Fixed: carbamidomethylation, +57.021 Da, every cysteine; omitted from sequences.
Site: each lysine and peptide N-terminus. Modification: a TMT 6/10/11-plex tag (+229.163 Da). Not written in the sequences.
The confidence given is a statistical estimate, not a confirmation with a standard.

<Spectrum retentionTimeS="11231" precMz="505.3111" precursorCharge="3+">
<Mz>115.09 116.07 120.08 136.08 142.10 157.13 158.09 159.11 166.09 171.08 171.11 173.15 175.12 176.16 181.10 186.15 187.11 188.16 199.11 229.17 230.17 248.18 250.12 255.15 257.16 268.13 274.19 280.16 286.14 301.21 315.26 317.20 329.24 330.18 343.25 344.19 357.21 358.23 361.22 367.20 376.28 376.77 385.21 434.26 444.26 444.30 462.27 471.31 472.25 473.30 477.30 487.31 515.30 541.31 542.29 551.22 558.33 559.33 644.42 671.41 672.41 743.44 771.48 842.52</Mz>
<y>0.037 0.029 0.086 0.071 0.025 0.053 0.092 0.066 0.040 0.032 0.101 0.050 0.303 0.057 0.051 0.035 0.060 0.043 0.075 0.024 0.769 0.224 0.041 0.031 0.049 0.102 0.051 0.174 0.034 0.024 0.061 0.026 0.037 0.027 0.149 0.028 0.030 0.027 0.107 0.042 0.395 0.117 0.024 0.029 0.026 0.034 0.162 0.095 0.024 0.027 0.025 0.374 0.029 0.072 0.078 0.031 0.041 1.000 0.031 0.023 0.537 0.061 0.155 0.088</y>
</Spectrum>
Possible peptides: {"LTDIVAIPTSVR": 0.99}
PTMs: only the fixed ones
Molecular formula: C65[13C]4H121N16[15N]O20
Calculated mass: 1512.9078 Da
Share of listed intensity explained: 65%
Cleavages seen: 11 of 11
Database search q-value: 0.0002
Observed mass: 1512.911 Da
Residues the ladder does not order: none
Assigned peaks:
| m/z | ion |
|---|---|
| 559.33 | b3 |
| 230.17 | cleaved tag |
| 672.41 | b4 |
| 175.12 | y1 |
| 280.16 | y5(2+) |
| 462.27 | y4 |
| 771.48 | b5 |
| 343.25 | b1 |
| 361.22 | y3 |
| 268.13 | internal PTS-H2O |
| 171.11 | internal VA |
| 158.09 | y1-NH3 |
| 842.52 | b6 |
| 542.29 | y5-NH3 |
| 199.11 | internal PT |
| 159.11 | internal SV-CO |
| 743.44 | y7 |
| 315.26 | a1 |
| 187.11 | internal SV |
| 274.19 | y2 |
| 181.10 | internal PT-H2O |
| 257.16 | y2-NH3 |
| 444.30 | b2 |
| 286.14 | internal PTS |
| 644.42 | a4 |
| 344.19 | y3-NH3 |
| 444.26 | y4-H2O |
| 385.21 | internal PTSV |

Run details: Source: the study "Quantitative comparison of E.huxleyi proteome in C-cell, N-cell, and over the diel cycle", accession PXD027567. Sample: Emiliania huxleyi. The digestion used trypsin. Fragmentation: HCD; instrument: Q Exactive HF.